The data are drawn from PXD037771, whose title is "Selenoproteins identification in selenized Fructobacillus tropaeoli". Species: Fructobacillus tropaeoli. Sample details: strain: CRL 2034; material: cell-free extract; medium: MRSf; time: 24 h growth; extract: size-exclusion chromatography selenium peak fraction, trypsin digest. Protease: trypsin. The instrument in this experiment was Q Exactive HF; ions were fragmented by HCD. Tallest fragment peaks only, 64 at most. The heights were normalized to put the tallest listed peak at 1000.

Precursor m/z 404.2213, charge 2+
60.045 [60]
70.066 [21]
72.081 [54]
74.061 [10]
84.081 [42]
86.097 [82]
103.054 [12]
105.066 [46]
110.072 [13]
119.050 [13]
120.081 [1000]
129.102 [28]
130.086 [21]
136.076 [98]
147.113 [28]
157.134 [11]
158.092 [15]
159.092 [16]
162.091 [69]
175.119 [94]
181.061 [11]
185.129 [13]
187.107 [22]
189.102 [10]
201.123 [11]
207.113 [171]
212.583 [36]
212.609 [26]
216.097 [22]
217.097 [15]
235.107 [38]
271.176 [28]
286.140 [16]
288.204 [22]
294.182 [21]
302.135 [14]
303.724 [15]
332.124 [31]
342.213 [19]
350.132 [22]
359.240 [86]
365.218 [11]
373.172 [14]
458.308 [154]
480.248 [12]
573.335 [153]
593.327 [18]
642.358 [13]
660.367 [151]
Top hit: FSDVAIR, 0.99
PTMs: none
Calculated monoisotopic mass: 806.4287 Da
Precursor mass error: -0.7 ppm
Intensity explained: 78%
Backbone bonds with an ion: 6 of 6
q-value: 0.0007
Cleavage: one end was not made by the enzyme
Peak labels:
175.119 → y1
288.204 → y2
359.240 → y3
458.308 → y4
573.335 → y5
660.367 → y6
235.107 → b2
350.132 → b3
158.092 → y1-NH3
271.176 → y2-NH3
342.213 → y3-NH3
642.358 → y6-H2O
217.097 → b2-H2O
332.124 → b3-H2O
207.113 → a2
157.134 → internal AI-CO
185.129 → internal AI
286.140 → internal DVA
302.135 → internal SDV
373.172 → internal SDVA
60.045 → imm(S)
72.081 → imm(V)
86.097 → imm(L/I)
120.081 → imm(F)